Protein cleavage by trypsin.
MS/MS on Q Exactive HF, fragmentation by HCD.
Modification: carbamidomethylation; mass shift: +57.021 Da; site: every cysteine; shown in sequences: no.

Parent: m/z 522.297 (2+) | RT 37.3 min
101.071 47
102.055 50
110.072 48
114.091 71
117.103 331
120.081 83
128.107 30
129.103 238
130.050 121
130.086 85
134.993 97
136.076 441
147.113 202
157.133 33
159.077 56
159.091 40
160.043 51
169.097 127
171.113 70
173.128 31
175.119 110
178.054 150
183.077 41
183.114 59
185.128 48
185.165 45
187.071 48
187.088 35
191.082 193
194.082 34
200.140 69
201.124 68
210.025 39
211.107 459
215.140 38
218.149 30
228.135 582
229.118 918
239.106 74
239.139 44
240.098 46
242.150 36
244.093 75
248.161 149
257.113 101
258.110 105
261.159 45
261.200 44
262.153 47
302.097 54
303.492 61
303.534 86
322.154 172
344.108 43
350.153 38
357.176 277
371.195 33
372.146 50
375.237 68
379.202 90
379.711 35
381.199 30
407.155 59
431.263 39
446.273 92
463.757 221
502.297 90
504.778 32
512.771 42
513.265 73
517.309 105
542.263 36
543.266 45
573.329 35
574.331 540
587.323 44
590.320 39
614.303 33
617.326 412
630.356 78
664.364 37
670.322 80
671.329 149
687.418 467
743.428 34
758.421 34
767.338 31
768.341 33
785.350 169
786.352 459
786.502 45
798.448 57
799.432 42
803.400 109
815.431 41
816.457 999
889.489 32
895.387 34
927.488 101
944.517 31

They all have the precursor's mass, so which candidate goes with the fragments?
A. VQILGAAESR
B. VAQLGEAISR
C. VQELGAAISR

C; VQELGAAISR. Matching the b and y ions to the spectrum gives 5 for A, 6 for B and 11 for C.

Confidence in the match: confident
Identified fragments: 816.457 is y8 | 228.135 is b2 | 574.331 is y6 | 687.418 is y7 | 211.107 is b2-NH3 | 357.176 is b3 | 463.757 is y9-H2O 2+ | 175.119 is y1 | 517.309 is y5 | 927.488 is y9-NH3 | 446.273 is y4 | 200.140 is a2 | 375.237 is y3 | 798.448 is y8-H2O | 102.055 is immonium E | 262.153 is y2 | 101.071 is immonium Q | 799.432 is y8-NH3 | 242.150 is int LGA | 371.195 is int QEL | 944.517 is y9